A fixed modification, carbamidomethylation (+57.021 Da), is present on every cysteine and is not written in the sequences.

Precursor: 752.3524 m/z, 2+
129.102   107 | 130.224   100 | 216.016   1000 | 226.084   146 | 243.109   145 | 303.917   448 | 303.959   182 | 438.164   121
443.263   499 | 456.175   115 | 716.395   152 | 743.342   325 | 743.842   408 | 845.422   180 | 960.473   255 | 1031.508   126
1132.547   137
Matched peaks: y4 at 443.263 | y7 +ATT at 716.395 | y8 +E at 845.422 | y9 +D at 960.473 | y10 +A at 1031.508 | y11 +T at 1132.547 | b2 +QN at 243.109 | y1-H2O at 129.102 | b2-NH3 at 226.084 | b4-NH3 at 456.175 | parent-H2O++ at 743.342 | parent-NH3++ at 743.842
Possible identities:
#1 QNETADEATTPQAK	secure
Modifications: none
Elemental formula: C60H98N18O27
Precursor mass error: +3.6 ppm
Backbone bonds with an ion: 7 of 13
Protein match: Nucleolar and coiled-body phosphoprotein 1 (Nolc1, E9Q5C9)
Location: 591-604
Taxon: Mus musculus
Neutral mass: 1502.690 Da

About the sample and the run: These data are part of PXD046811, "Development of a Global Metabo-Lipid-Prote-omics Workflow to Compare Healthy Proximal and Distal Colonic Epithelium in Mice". Source organism: Mus musculus. The sample: genotype: wild type; health: healthy. The digestion used trypsin. Spectra were acquired by HCD fragmentation; the instrument was Q Exactive HF-X.